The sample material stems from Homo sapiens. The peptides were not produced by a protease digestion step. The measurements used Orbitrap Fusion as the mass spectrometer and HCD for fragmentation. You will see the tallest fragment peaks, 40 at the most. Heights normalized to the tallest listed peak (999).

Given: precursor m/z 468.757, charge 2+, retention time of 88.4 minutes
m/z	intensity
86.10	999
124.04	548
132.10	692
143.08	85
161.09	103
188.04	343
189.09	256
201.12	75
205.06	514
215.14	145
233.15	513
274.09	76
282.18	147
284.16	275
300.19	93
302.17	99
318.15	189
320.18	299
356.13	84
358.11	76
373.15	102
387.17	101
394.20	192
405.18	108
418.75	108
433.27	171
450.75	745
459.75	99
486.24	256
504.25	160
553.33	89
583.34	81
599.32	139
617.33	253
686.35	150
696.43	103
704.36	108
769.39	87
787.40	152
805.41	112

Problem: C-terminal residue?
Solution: L/I = leucine or isoleucine.

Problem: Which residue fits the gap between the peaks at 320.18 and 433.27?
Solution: The step is 113.09; leucine or isoleucine (L/I) has residue mass 113.08 and matches it.

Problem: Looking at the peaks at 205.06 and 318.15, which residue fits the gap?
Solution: Observed 113.09, residue mass 113.08, matched to leucine or isoleucine (L/I).

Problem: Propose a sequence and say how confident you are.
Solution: GM[Oxidation]LSVLSTL (99%)

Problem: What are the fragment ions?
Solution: 132.10 [y1]; 233.15 [y2]; 320.18 [y3]; 433.27 [y4]; 205.06 [b2]; 318.15 [b3]; 405.18 [b4]; 504.25 [b5]; 617.33 [b6]; 704.36 [b7]; 805.41 [b8]; 215.14 [y2-H2O]; 302.17 [y3-H2O]; 387.17 [b4-H2O]; 486.24 [b5-H2O]; 553.33 [b6-CH4SO]; 599.32 [b6-H2O]; 686.35 [b7-H2O]; 787.40 [b8-H2O]; 459.75 [prec-H2O 2+]; 161.09 [internal ST-CO]; 189.09 [internal ST]; 201.12 [internal LS]; 282.18 [internal LSV-H2O]; 300.19 [internal LSV]; 86.10 [imm(L/I)]

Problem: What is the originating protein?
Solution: Integrator complex subunit 7 (INTS7, Q9NVH2), residues 310 to 318.

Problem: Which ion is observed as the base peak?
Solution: m/z 86.10, ion imm(L/I), the immonium ion of leucine or isoleucine.